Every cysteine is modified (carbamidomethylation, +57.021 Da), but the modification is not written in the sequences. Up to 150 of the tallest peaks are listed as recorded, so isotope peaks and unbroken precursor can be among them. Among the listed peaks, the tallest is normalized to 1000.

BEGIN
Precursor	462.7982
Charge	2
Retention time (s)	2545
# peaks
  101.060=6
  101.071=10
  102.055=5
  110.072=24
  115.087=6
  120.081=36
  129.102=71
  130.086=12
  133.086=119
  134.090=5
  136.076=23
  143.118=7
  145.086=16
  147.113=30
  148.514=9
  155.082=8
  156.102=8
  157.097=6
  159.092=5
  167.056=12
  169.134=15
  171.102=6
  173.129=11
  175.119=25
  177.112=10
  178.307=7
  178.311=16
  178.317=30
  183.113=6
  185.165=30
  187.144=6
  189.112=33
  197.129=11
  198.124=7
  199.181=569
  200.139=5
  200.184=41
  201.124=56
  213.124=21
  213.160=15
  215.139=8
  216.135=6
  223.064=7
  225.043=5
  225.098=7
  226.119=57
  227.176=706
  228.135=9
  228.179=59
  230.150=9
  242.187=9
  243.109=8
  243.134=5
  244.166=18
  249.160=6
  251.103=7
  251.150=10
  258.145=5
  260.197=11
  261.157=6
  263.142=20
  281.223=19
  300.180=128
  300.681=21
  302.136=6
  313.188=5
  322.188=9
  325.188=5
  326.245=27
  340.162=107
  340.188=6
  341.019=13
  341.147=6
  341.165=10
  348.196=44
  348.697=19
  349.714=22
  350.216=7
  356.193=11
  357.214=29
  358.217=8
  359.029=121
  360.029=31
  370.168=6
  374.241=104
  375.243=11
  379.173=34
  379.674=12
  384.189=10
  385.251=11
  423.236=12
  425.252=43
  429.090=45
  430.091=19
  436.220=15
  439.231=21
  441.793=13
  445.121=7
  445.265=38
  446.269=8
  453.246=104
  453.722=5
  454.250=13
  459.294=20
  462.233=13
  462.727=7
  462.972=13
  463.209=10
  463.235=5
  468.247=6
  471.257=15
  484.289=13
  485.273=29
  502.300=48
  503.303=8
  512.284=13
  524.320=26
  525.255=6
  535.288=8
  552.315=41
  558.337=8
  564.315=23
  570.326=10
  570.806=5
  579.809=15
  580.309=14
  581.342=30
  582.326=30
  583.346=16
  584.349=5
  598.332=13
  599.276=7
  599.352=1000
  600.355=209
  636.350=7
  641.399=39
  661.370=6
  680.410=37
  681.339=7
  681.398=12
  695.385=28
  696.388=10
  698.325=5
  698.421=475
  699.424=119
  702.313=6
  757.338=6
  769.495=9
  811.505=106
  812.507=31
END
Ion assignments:
  599.352 y5+
  227.176 b2+
  199.181 a2+
  698.421 y6+
  600.355 y5+ M+1
  300.180 y5++
  699.424 y6+ M+1
  340.162 int(PQN)
  811.505 y7+
  374.241 y3+
  453.246 int(PQNL)
  129.102 y1-H2O+
  228.179 b2+ M+1
  226.119 int(PQ)
  502.300 y4+
  200.184 a2+ M+1
  812.507 y7+ M+1
  147.113 y1+
  185.165 int(LV-CO)
  582.326 y5-NH3+
  357.214 y3-NH3+
  485.273 y4-NH3+
  326.245 b3+
  349.714 y6++
  300.681 y5++ M+1
  439.231 int(VPQN)
  213.160 int(LV)
  169.134 int(VP-CO)
  454.250 int(PQNL) M+1
  484.289 y4-H2O+
  130.086 y1-NH3+
  681.398 y6-NH3+
  197.129 int(VP)
  260.197 y2+
  356.193 int(QNL)
  375.243 y3+ M+1
  101.071 immonium Q
  242.187 y2-H2O+
  228.135 int(NL)
  503.303 y4+ M+1
  243.109 int(QN)
  358.217 y3-NH3+ M+1
  350.216 y6++ M+1
  198.124 int(PQ-CO)
  325.188 int(VPQ)
  200.139 int(NL-CO)
Ranking:
  ILVPQNLK: 0.99
Chemical formula: C43H77N11O11
Monoisotopic mass: 923.5804 Da
Precursor error: +1.6 ppm
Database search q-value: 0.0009
Protein: Plasma protease C1 inhibitor (SERPING1, P05155)
Position in protein: 357-364
Protein's organism: Homo sapiens
Order not shown by the fragments: none

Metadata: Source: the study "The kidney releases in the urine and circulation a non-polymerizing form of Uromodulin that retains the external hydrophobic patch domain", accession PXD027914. Sample source (organism): Homo sapiens. The sample: method: Orbitrap Fusion Lumos, trypsin digest, EThcD. Digestion protease: trypsin. Frag. method: HCD.